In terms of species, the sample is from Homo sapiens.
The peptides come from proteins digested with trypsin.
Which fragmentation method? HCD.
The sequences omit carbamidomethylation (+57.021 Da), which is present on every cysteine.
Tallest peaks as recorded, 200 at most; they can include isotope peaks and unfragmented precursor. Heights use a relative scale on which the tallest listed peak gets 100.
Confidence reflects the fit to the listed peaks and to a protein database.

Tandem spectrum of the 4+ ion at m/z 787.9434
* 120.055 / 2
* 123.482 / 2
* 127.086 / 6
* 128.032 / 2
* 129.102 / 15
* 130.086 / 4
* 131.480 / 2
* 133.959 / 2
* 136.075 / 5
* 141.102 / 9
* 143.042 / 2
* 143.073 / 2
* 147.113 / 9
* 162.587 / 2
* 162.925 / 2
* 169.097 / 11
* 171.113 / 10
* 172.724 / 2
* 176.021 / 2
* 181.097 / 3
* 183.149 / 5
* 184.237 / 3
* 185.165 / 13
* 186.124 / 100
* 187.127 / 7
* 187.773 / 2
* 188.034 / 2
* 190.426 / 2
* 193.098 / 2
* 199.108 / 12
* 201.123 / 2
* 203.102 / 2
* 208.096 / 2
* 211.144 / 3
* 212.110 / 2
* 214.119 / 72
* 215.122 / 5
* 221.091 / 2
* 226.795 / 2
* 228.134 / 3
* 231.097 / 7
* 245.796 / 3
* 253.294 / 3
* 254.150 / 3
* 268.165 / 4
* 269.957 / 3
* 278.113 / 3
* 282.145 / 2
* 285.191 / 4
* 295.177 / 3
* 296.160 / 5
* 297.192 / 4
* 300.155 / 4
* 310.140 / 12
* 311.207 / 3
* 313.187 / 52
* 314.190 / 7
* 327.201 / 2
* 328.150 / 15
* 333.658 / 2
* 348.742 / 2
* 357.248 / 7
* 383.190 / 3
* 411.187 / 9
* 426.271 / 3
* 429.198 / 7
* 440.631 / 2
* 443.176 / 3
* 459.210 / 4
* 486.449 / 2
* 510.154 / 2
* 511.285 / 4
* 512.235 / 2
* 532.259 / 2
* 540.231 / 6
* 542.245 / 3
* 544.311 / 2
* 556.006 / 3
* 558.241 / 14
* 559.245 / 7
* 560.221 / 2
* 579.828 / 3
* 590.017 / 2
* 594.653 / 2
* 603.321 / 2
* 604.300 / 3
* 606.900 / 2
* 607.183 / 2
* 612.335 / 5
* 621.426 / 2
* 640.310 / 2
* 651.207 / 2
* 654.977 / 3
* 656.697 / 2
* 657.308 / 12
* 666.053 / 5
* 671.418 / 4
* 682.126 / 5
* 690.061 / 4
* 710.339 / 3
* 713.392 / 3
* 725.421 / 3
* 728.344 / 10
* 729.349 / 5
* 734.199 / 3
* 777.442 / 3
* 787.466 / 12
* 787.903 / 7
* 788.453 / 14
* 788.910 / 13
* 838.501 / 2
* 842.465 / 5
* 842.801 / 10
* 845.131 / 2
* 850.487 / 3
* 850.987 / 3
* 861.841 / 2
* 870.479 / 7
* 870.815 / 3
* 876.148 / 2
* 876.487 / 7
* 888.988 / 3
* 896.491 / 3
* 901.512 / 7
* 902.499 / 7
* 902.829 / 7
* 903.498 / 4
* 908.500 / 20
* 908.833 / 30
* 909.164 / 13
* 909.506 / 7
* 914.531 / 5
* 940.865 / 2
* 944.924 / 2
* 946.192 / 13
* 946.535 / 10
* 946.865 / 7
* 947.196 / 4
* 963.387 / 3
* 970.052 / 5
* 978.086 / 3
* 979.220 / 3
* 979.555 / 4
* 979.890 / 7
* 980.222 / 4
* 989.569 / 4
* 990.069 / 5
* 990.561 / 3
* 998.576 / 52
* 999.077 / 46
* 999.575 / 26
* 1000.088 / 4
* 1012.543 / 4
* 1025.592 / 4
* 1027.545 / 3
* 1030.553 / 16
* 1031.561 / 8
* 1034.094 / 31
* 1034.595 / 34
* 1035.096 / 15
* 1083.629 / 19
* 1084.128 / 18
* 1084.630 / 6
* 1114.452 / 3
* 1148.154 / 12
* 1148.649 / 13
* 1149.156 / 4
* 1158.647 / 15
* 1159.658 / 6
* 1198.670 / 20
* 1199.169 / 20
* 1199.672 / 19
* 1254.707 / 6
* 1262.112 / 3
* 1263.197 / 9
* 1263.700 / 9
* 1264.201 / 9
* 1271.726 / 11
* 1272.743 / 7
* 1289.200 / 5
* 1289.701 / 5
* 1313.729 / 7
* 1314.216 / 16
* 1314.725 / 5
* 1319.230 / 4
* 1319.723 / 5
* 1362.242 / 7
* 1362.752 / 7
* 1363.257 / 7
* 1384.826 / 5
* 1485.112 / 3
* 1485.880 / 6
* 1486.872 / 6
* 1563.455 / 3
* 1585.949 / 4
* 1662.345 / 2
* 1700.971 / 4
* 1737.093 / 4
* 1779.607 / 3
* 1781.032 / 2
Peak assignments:
y1 +K: 147.113
y3 +PI: 357.248
y6 +RAS: 671.418
y8 +TE: 901.512
y9 +E: 1030.553
y10 +K: 1158.647
y10^2+: 579.828
y11 +L: 1271.726
y12 +L: 1384.826
y13 +T: 1485.880
y15^2+ +DV: 850.487
y16^2+ +K: 914.531
y18^2+ +PA: 998.576
y18^3+: 666.053
y19^2+ +A: 1034.094
y20^2+ +V: 1083.629
y21^2+ +E: 1148.154
y22^2+ +T: 1198.670
y23^2+ +E: 1263.197
y23^3+: 842.465
y24^2+ +T: 1313.729
y24^3+: 876.148
y25^2+ +P: 1362.242
y25^3+: 908.500
y26^3+ +L: 946.192
y27^3+ +V: 979.220
b2 +NV: 214.119
b3 +V: 313.187
b4 +L: 426.271
b25^3+: 902.499
y1-18: 129.102
y1-17: 130.086
y9-18: 1012.543
y11-17: 1254.707
y18-18^2+: 989.569
y18-17^2+: 990.069
y19-17^2+: 1025.592
b3-18: 295.177
b3-17: 296.160
a2: 186.124
a3: 285.191
int. AP-28: 141.102
int. AP: 169.097
int. VA: 171.113
int. PT-18: 181.097
int. LP-28: 183.149
int. PT: 199.108
int. VT: 201.123
int. TE-28: 203.102
int. LP: 211.144
int. TE: 231.097
int. VAP: 268.165
int. EVA-18: 282.145
int. PAK: 297.192
int. EVA: 300.155
int. PTE-18: 310.140
int. PTE: 328.150
int. PTET: 429.198
int. ETEV: 459.210
int. PAKDV: 511.285
int. PTETE: 558.241
int. PAKDVT: 612.335
int. PTETEV: 657.308
a2 M+1: 187.127
b2 M+1: 215.122
b3 M+1: 314.190
int. PTETE M+1: 559.245
y23^3+ M+1: 842.801
y15^2+ M+1: 850.987
y24^3+ M+1: 876.487
b25^3+ M+1: 902.829
y25^3+ M+1: 908.833
y25^3+ M+2: 909.164
y25^3+ M+3: 909.506
y27^3+ M+1: 979.555
y27^3+ M+2: 979.890
y27^3+ M+3: 980.222
y18^2+ M+1: 999.077
y18^2+ M+2: 999.575
y9 M+1: 1031.561
y19^2+ M+1: 1034.595
y19^2+ M+2: 1035.096
y20^2+ M+1: 1084.128
y20^2+ M+2: 1084.630
y21^2+ M+1: 1148.649
y21^2+ M+2: 1149.156
y10 M+1: 1159.658
y22^2+ M+1: 1199.169
y22^2+ M+2: 1199.672
y23^2+ M+1: 1263.700
y23^2+ M+2: 1264.201
y25^2+ M+1: 1362.752
y25^2+ M+2: 1363.257
y13 M+1: 1486.872
ID: NVVLPTETEVAPAKDVTLLKETERASPIK (secure, 99%)
Modified residues: none | Elemental formula: C139H238N36O46 | Monoisotopic mass: 3147.7391 Da | Mass error: +1.7 ppm | Explained intensity: 74% | Protein match: Microtubule-associated protein 4 (MAP4, P27816) | Location: 333-361 | Species: Homo sapiens | Residues whose order the peaks leave open: N1-V2, P12-A13, D15-V16, T22-E23, R24-A25, P27-I28